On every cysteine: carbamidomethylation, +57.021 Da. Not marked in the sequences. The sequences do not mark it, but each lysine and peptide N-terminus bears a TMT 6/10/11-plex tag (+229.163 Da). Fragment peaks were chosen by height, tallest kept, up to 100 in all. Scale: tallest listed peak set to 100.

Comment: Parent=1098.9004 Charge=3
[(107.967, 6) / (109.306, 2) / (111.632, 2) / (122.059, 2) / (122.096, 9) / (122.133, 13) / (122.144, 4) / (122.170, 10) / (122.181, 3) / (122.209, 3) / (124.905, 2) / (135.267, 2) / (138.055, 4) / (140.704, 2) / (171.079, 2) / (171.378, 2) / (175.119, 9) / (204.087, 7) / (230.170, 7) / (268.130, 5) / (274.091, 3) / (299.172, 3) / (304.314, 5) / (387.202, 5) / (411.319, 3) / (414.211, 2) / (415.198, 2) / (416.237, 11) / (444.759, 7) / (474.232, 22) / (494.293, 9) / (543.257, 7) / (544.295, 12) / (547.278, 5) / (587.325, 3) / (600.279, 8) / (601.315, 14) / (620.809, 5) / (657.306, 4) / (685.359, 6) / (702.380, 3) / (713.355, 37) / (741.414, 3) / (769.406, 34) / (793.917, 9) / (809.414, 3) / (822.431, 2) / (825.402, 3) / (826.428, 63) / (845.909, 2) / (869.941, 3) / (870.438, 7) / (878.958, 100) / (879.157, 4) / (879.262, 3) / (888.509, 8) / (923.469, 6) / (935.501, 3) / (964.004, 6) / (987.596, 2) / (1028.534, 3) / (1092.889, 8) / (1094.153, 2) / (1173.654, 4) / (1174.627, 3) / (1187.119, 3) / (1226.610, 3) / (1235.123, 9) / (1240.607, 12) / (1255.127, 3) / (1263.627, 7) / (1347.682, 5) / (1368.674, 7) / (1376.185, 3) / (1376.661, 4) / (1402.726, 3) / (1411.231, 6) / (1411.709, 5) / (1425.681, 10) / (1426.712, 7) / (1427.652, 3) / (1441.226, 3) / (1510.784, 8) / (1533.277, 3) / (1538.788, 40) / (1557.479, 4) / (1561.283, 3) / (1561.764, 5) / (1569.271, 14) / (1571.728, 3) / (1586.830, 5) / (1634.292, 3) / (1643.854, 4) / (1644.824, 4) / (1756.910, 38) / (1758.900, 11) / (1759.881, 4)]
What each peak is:
y1: 175.119
cleaved tag: 230.170
internal GPP[+15.9949]: 268.130
internal QGL: 299.172
internal PP[+15.9949]GF: 415.198
b2: 416.237
y6^2+: 444.759
y4: 474.232
y7^2+: 494.293
internal PP[+15.9949]GFQ: 543.257
b3: 544.295
y9^2+: 587.325
internal PP[+15.9949]GFQG: 600.279
b4: 601.315
a6: 741.414
b6: 769.406
y14^2+: 793.917
b7-NH3: 809.414
y15^2+: 822.431
b7: 826.428
y16-H2O^2+: 869.941
y16-NH3^2+: 870.438
y16^2+: 878.958
y6: 888.509
b8: 923.469
y17^2+: 935.501
y18^2+: 964.004
y7: 987.596
parent-H2O^3+: 1092.889
y9: 1173.654
y23-NH3^2+: 1226.610
y23^2+: 1235.123
b11: 1240.607
y24-NH3^2+: 1255.127
y24^2+: 1263.627
y26^2+: 1347.682
b12: 1368.674
y27^2+: 1376.185
y12: 1402.726
b26^2+: 1411.231
b13: 1425.681
a14: 1510.784
b14: 1538.788
y14: 1586.830
y15: 1643.854
y16: 1756.910
Possible peptides:
1) GEQGPAGPP[+15.9949]GFQGLP[+15.9949]GPSGTAGEVGKP[+15.9949]GER (0.70)
2) none of these (0.30)
Measured neutral mass: 3293.679 Da

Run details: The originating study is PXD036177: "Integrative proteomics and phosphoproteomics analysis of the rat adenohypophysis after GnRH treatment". The sample was sourced from Rattus norvegicus. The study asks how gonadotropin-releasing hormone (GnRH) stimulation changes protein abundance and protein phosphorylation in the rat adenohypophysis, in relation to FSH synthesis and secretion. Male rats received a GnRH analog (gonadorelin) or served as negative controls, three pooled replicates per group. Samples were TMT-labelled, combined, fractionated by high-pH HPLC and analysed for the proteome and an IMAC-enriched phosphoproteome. Digestion was done with trypsin. Fragmentation by HCD; spectra measured on Q Exactive HF.